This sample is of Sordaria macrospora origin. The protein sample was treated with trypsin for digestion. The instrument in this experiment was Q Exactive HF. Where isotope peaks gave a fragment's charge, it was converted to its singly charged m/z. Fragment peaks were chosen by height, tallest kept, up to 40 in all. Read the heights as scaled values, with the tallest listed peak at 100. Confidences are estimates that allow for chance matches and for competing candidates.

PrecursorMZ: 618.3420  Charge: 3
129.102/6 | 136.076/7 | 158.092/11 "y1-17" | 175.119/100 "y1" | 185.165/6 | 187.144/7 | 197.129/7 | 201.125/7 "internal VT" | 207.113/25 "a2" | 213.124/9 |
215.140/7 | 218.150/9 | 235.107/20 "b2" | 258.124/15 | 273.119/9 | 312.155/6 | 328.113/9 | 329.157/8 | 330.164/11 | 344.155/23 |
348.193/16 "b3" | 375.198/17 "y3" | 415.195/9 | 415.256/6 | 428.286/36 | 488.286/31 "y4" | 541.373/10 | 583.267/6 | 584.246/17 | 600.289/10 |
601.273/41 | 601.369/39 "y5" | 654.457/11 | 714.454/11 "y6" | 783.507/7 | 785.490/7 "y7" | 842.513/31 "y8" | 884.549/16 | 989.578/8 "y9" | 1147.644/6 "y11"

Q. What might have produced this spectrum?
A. SFLVTSAGTFGAIILAER
Confidence in the match: secure, 99%

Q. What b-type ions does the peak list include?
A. b2 and b3.